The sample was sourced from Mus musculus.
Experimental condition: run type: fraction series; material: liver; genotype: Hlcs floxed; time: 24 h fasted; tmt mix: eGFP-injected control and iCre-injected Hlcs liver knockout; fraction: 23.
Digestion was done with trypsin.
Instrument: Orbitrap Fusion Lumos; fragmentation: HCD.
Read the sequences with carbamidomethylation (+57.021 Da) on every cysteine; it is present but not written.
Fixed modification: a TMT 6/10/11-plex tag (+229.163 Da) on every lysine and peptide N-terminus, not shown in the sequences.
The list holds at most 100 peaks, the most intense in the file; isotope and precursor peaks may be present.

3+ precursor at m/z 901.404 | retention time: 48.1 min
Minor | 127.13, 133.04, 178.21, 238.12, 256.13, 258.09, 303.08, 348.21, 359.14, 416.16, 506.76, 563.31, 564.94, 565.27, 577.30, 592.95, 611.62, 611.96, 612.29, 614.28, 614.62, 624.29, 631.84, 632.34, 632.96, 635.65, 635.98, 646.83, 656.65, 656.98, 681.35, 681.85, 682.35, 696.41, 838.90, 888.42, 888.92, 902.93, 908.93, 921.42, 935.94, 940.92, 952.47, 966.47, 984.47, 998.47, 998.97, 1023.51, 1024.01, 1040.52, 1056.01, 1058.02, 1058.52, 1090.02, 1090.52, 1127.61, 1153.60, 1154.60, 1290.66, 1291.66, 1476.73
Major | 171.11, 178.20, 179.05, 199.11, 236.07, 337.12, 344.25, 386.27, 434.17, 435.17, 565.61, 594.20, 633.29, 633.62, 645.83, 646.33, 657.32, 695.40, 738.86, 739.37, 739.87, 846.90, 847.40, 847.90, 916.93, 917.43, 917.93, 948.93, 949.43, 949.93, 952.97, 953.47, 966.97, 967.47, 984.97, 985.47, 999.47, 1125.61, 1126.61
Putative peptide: RPPDAGGCLHADTDM[Oxidation]GVLCPTGC [0.99]
PTMs: oxidation on M15
Matched intensity: 54%
Backbone bonds with an ion: 15 of 22
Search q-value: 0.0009
Source protein: Fibrinogen beta chain (Fgb, Q8K0E8)
Protein positions: 78-100
Termini: one end was not made by the enzyme
Residues the ladder does not order: P2-D4, A5-C8, T13-D14, M15-G16
Fragment assignments: 127.13 reporter, 133.04 imm. C(cam), 179.05 y1, 236.07 y2, 238.12 int PTG-H2O, 256.13 int PTG, 337.12 y3, 348.21 b4^2, 359.14 int CPT, 386.27 b1, 416.16 y4-H2O, 434.17 y4, 435.17 y4 iso1, 577.30 b9^2, 594.20 y5, 645.83 b10^2, 646.33 b10^2 iso1, 646.83 b10^2 iso2, 681.35 b11^2, 681.85 b11^2 iso1, 682.35 b11^2 iso2, 695.40 b4, 696.41 b4 iso1, 738.86 b12^2, 739.37 b12^2 iso1, 739.87 b12^2 iso2, 846.90 b14^2, 847.40 b14^2 iso1, 847.90 b14^2 iso2, 948.93 b16^2, 949.43 b16^2 iso1, 949.93 b16^2 iso2, 998.47 b17^2, 998.97 b17^2 iso1, 999.47 b17^2 iso2, 1040.52 b8, 1125.61 a9, 1126.61 a9 iso1, 1127.61 a9 iso2, 1153.60 b9, 1154.60 b9 iso1, 1290.66 b10, 1291.66 b10 iso1, 1476.73 b12